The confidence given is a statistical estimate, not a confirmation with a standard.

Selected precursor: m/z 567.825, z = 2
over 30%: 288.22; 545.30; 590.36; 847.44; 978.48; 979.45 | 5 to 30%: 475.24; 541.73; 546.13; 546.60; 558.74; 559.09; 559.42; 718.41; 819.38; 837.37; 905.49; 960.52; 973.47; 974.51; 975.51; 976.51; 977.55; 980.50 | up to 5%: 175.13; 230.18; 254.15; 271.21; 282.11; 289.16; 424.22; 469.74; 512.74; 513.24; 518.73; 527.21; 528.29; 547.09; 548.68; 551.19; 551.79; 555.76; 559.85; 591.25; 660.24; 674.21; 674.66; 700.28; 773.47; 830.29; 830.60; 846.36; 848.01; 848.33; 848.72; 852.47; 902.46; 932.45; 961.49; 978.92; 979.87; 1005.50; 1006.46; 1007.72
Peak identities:
175.13: y1
271.21: y2-NH3
288.22: y2
475.24: b2
527.21: y4-H2O
545.30: y4
546.13: y4 isotope
558.74: parent-H2O^2+
590.36: b3
591.25: b3 isotope
718.41: b4
773.47: y6
847.44: b5
960.52: b6
961.49: b6 isotope
Proposed peptide: [+304.2071]-GLDQELR
Conf.: 99%
Formula: C42[13C]7H84N12[15N]2O16; Theoretical neutral mass: 1133.6365 Da; Matched intensity: 59%; Cleavages seen: 6 of 6; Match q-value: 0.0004; Protein match: Cys-tRNA(Pro) deacylase YbaK (KY5_7030, A0A291QKF2); Taxon: Streptomyces formicae; Order not shown by the fragments: none

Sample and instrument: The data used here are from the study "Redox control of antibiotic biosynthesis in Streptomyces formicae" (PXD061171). Taxon: Streptomyces formicae. The sample: material: whole-cell biomass; medium: SFM agar; time: 5 days growth. Peptides were generated by digestion with trypsin. The peptide ions were fragmented by CID; the mass spectrometer was Orbitrap Eclipse. Fragments were measured at unit resolution, so match them within 0.5 m/z.